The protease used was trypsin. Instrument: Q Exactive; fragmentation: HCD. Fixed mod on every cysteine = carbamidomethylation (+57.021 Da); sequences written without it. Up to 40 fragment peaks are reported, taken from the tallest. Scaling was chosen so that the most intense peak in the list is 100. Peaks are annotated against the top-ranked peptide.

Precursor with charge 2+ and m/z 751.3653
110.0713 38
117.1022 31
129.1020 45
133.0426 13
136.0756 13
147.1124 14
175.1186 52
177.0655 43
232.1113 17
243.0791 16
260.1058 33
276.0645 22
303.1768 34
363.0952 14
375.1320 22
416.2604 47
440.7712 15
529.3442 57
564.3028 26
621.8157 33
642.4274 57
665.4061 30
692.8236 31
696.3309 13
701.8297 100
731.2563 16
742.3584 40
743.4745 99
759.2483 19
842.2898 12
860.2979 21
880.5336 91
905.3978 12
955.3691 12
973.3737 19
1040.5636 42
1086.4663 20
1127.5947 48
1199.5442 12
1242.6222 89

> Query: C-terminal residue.
Arginine, R.

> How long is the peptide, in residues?
Residue count: 12.

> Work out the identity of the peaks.
110.07 [imm H], 133.04 [imm C(cam)], 175.12 [y1], 232.11 [a2], 260.11 [b2], 276.06 [internal CD], 303.18 [y2], 363.10 [internal CDS], 375.13 [b3], 416.26 [y3], 440.77 [y7++], 529.34 [y4], 564.30 [y9++], 621.82 [y10++], 642.43 [y5], 692.82 [y11-H2O++], 701.83 [y11++], 731.26 [a6], 742.36 [precursor-H2O++], 743.47 [y6], 759.25 [b6], 842.29 [b7-H2O], 860.30 [b7], 880.53 [y7], 955.37 [b8-H2O], 1040.56 [y8], 1086.47 [b9], 1127.59 [y9], 1199.54 [b10], 1242.62 [y10]

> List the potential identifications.
VCDSCHTLLLQR
Certainty: confident